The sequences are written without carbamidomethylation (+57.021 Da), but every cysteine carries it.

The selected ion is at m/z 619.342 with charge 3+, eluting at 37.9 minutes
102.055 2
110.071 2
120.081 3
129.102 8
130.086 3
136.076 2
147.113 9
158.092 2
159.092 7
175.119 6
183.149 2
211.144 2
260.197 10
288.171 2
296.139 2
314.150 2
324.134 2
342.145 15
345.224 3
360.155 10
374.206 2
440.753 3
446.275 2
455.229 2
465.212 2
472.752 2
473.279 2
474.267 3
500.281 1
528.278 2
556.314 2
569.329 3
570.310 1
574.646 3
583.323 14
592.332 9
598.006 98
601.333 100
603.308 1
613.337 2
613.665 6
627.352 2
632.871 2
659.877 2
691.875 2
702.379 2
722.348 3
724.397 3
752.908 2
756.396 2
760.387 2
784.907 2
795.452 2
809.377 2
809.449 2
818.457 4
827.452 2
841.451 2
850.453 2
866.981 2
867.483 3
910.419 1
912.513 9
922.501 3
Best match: RLEEM[Oxidation]LRPLVEEGLR
Estimated confidence: fairly high, 90%
Close rivals: n/a
Formula: C79H138N24O25S
Calculated mass: 1854.9986 Da
Cleavages seen: 9 of 14
Organism: Homo sapiens
Order not shown by the fragments: L2-E4, M5-R7, P8-L9
Interpreted peaks:
175.119	y1+
345.224	y3+
474.267	y4+
603.308	y5+
702.379	y6+
912.513	y8+
850.453	y14++
528.278	b4+
472.752	b7++
627.352	b10++
691.875	b11++
756.396	b12++
784.907	b13++
841.451	b14++
158.092	y1-NH3+
818.457	y14-CH4SO++
724.397	b6-CH4SO+
500.281	a4+
598.006	p-CH4SO+++
613.337	p-H2O+++
613.665	p-NH3+++
102.055	Imm-E

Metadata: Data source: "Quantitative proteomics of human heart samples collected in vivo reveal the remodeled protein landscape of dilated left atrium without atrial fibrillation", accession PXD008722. Taxon: Homo sapiens. Proteins were digested with trypsin. Acquisition: HCD on Q Exactive.